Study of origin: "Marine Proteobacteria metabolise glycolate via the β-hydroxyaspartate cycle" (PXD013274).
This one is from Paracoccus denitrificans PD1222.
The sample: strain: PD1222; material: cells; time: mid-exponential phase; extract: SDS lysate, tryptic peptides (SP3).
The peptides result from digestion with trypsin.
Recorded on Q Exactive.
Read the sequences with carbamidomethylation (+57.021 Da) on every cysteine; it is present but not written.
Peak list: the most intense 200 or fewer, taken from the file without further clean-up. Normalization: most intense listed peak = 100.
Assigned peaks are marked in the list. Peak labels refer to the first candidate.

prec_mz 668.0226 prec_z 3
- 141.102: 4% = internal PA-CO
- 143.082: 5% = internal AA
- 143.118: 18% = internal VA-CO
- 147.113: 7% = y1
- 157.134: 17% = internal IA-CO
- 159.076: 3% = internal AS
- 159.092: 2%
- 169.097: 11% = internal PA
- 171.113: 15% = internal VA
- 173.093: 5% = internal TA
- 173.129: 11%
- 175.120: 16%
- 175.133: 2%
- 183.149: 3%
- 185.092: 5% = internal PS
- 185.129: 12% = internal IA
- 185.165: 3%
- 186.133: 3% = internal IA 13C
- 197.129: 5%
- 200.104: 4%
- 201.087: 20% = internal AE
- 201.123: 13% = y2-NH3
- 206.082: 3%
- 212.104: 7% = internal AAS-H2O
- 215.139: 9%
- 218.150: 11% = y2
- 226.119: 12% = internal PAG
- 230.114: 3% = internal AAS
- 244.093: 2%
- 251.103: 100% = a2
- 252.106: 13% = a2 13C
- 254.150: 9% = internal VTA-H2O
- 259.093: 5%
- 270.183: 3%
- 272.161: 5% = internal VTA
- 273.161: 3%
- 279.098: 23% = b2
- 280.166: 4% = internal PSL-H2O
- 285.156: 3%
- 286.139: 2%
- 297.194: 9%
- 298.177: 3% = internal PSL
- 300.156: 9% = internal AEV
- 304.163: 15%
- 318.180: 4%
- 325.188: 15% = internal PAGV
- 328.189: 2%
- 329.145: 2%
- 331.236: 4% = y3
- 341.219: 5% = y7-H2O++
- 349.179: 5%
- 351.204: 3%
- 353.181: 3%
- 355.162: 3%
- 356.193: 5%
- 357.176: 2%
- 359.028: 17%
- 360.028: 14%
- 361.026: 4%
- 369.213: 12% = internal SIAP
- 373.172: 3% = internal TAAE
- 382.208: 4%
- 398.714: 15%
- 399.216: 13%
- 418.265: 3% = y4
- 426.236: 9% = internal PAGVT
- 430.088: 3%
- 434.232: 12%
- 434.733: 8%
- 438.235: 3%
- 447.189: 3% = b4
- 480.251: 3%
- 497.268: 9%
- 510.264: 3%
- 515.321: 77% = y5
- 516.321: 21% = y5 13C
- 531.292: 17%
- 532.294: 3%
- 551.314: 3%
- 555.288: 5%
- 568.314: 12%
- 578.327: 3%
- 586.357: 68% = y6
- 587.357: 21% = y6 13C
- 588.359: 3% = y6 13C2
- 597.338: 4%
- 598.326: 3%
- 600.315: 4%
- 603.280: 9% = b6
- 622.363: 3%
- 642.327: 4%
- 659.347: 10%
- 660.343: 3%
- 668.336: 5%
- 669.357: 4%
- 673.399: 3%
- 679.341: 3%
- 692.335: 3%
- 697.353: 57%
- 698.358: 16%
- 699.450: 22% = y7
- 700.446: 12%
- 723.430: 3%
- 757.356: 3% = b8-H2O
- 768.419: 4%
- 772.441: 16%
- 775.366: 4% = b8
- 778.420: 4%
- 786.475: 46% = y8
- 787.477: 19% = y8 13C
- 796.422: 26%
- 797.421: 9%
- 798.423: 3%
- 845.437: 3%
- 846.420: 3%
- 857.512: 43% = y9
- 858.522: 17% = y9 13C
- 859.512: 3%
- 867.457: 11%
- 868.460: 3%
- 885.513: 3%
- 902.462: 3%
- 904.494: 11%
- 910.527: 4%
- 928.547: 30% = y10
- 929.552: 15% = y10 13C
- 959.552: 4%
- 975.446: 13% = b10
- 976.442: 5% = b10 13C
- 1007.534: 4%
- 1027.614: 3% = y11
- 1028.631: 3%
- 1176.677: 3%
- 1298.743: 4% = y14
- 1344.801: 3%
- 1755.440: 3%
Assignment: DYPAGVTAAEVAASIAPSLAK
Reliability: near certain
Runners-up: n/a
Share of listed intensity explained: 60%
Backbone bonds with an ion: 16 of 20
Observed mass: 2001.046 Da
Order not shown by the fragments: D1-Y2, P3-A4, G5-V6, A9-E10